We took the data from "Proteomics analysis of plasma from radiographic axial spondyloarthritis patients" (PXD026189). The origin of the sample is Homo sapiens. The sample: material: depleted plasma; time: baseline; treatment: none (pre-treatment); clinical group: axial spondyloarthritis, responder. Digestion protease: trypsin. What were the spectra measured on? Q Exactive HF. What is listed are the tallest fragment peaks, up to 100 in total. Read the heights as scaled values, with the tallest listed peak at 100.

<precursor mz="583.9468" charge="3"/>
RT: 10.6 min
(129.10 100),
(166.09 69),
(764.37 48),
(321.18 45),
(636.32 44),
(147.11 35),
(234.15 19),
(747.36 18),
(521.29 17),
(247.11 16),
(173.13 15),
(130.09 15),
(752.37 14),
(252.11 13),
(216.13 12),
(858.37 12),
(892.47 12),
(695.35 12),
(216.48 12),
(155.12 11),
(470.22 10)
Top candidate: VM[Oxidation]NHIC[Carbamidomethyl]SKQDSISSK
Assignment confidence: near certain
Modified residues: oxidation on M2 and carbamidomethylation on C6 | Theoretical neutral mass: 1748.8186 Da | Precursor mass error: +0.0 ppm | Intensity explained: 79% | Bond coverage: 9 of 14 | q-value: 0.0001 | Protein: Afamin (AFM, P43652) | Protein positions: 284-298 | Organism: Homo sapiens | Order not shown by the fragments: V1-M2, H4-S7, S11-I12
What each peak is: y1-H2O = 129.10; y1-NH3 = 130.09; y1 = 147.11; y2-H2O = 216.13; y2 = 234.15; b2 = 247.11; internal NH = 252.11; y3 = 321.18; y5 = 521.29; y6 = 636.32; y12++ = 695.35; y7-NH3 = 747.36; y13++ = 752.37; y7 = 764.37; b7 = 858.37; y8 = 892.47